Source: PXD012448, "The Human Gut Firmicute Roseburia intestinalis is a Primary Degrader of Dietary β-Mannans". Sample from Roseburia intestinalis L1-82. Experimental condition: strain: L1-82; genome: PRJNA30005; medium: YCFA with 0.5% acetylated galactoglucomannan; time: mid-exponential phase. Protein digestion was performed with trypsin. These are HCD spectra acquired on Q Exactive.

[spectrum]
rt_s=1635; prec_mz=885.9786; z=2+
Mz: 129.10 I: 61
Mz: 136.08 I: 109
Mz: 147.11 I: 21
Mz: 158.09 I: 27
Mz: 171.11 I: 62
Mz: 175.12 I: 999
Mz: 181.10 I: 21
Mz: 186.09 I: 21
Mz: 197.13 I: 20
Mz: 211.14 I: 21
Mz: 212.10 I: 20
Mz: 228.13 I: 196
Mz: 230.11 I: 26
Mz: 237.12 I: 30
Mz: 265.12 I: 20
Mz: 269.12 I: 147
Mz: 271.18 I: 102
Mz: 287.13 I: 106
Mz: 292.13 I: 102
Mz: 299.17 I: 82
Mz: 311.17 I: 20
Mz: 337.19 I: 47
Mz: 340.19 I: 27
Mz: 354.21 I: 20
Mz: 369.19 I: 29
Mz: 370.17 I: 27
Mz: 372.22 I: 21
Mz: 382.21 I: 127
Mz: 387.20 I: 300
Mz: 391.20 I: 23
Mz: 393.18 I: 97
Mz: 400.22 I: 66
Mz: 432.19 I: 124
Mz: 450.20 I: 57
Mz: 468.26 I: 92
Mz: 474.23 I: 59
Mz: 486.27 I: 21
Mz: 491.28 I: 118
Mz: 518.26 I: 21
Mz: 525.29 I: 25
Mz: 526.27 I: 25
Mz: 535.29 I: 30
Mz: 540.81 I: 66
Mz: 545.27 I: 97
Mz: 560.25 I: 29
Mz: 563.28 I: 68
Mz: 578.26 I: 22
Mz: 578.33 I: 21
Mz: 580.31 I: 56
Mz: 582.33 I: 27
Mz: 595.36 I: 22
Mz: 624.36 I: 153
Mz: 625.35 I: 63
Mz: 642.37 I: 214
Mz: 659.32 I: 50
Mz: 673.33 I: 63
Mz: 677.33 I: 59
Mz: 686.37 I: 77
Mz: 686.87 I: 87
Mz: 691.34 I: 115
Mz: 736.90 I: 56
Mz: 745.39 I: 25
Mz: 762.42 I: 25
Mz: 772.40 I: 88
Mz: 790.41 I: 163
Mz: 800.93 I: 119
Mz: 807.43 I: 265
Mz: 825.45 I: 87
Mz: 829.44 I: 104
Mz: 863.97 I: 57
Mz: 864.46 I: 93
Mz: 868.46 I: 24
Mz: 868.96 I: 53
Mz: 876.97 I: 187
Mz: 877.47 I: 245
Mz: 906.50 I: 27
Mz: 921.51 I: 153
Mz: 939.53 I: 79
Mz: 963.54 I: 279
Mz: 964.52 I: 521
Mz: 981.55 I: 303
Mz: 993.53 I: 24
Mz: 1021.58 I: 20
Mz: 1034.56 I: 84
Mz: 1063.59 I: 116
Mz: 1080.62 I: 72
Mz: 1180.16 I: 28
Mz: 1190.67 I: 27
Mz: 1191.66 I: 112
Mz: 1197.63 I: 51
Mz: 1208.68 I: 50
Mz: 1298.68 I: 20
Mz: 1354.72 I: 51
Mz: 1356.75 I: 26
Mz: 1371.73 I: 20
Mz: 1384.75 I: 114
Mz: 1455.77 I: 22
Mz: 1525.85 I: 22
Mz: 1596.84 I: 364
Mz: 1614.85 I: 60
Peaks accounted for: 175.12 [y1] | 387.20 [y3] | 642.37 [y5] | 981.55 [y8] | 491.28 [y8(2+)] | 1080.62 [y9] | 540.81 [y9(2+)] | 1208.68 [y10] | 1371.73 [y11] | 686.37 [y11(2+)] | 736.90 [y12(2+)] | 800.93 [y14(2+)] | 829.44 [y15(2+)] | 171.11 [b2] | 228.13 [b3] | 299.17 [b4] | 400.22 [b5] | 563.28 [b6] | 691.34 [b7] | 790.41 [b8] | 1384.75 [b13] | 1596.84 [b15] | 158.09 [y1-17] | 369.19 [y3-18] | 370.17 [y3-17] | 525.29 [y4-18] | 526.27 [y4-17] | 624.36 [y5-18] | 963.54 [y8-18] | 964.52 [y8-17] | 1063.59 [y9-17] | 1190.67 [y10-18] | 1191.66 [y10-17] | 1354.72 [y11-17] | 1455.77 [y12-17] | 382.21 [b5-18] | 545.27 [b6-18] | 673.33 [b7-18] | 271.18 [a4] | 372.22 [a5] | 535.29 [a6] | 762.42 [a8] | 876.97 [p-18(2+)] | 877.47 [p-17(2+)] | 186.09 [int GGA] | 197.13 [int VP] | 211.14 [int PI] | 212.10 [int GAT-18] | 230.11 [int GAT] | 237.12 [int TY-28] | 265.12 [int TY] | 287.13 [int GGAT] | 292.13 [int YQ] | 340.19 [int PIE] | 391.20 [int YQV] | 393.18 [int TYQ] | 468.26 [int VRPD] | 595.36 [int PIEVR] | 136.08 [immonium Y] | 686.87 [y11(2+)+i]
Interpretation: IGGATYQVPIEVRPDR (very high, 99%)
Modified residues: none | Chemical formula: C78H127N23O24 | Calculated monoisotopic mass: 1769.9424 Da | Precursor error: +0.1 ppm | Matched intensity: 75% | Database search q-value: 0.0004 | Protein match: Small ribosomal subunit protein uS7 (rpsG, C7GG89) | Location: 87-102 | Organism: Roseburia intestinalis | Measured neutral mass: 1769.943 Da